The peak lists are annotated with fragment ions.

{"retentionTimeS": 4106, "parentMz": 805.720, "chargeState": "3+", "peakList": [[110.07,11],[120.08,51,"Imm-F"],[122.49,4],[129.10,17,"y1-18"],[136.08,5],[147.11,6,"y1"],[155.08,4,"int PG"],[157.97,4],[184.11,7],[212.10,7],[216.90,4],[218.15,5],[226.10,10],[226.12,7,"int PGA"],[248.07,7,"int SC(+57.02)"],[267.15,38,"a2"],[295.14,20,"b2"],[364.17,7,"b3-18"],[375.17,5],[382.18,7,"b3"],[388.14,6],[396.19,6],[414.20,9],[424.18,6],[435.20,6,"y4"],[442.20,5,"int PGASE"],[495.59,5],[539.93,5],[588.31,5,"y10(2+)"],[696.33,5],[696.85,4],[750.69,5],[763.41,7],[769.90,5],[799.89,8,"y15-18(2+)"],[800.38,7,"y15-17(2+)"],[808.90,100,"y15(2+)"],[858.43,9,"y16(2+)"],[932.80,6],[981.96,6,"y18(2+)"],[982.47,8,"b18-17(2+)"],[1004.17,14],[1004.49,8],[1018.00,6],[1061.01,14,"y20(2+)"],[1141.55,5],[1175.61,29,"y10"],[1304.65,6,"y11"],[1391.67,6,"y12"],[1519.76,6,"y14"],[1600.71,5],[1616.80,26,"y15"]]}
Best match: FFSASC(+57.02)VPGASEPTLC(+57.02)RLC(+57.02)AGK
Certainty: 99%
PTMs: carbamidomethylation on C6, carbamidomethylation on C16 and carbamidomethylation on C19; Intensity explained: 71%; Bond coverage: 11 of 21; Precursor neutral mass: 2414.138 Da

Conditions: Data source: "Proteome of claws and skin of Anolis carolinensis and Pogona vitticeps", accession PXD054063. Species in the dataset: Anolis carolinensis and Pogona vitticeps. Protease for the digest: trypsin. The peptide ions were fragmented by HCD; the mass spectrometer was Orbitrap Exploris 480.